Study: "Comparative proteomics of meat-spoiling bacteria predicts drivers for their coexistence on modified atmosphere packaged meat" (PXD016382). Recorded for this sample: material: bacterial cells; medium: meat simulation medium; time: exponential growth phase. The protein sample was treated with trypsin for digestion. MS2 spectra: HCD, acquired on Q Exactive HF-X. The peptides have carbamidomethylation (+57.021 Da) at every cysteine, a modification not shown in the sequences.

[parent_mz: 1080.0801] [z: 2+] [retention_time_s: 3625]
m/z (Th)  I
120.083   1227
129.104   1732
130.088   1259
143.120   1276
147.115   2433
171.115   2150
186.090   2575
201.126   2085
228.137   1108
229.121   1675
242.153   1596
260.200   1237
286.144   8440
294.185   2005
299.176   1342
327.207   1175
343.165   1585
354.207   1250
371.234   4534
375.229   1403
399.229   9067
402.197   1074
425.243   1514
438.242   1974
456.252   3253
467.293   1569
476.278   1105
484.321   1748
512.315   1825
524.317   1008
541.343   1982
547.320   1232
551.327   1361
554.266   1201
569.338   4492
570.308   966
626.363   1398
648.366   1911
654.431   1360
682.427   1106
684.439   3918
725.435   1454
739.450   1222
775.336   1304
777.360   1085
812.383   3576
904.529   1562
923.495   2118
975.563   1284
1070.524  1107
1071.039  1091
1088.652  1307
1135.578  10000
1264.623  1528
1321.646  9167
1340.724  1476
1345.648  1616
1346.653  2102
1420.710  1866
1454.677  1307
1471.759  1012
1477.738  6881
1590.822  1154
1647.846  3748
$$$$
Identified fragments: 147.115 is y1 +K, 260.200 is y2 +I, 476.278 is y4 +DT, 547.320 is y5 +A, 648.366 is y6 +T, 923.495 is y8 +FQ, 1135.578 is y10 +PD, 1264.623 is y11 +E, 1321.646 is y12 +G, 1420.710 is y13 +V, 1477.738 is y14 +G, 1590.822 is y15 +L, 1647.846 is y16 +G, 171.115 is b2 +GI, 286.144 is b3 +D, 399.229 is b4 +I, 512.315 is b5 +I, 569.338 is b6 +G, 682.427 is b7 +L, 739.450 is b8 +G, 129.104 is y1-H2O, 130.088 is y1-NH3, 551.327 is b6-H2O, 143.120 is a2, 371.234 is a4, 484.321 is a5, 541.343 is a6, 654.431 is a7, 201.126 is internal ID-CO, 228.137 is internal GLG, 229.121 is internal ID, 327.207 is internal GLGV, 343.165 is internal GVGE, 120.083 is immonium F
First choice: GIDIIGLGVGEPDFQTADTIK
Match probability: 98%
Elemental formula: C96H155N23O33; Calculated monoisotopic mass: 2158.1158 Da; Error: +13.8 ppm; Cleavages seen: 16 of 20; Protein's organism: Carnobacterium divergens; Precursor neutral mass: 2158.146 Da; Stretches of unproven order: G1-I2, P12-D13, F14-Q15, D18-T19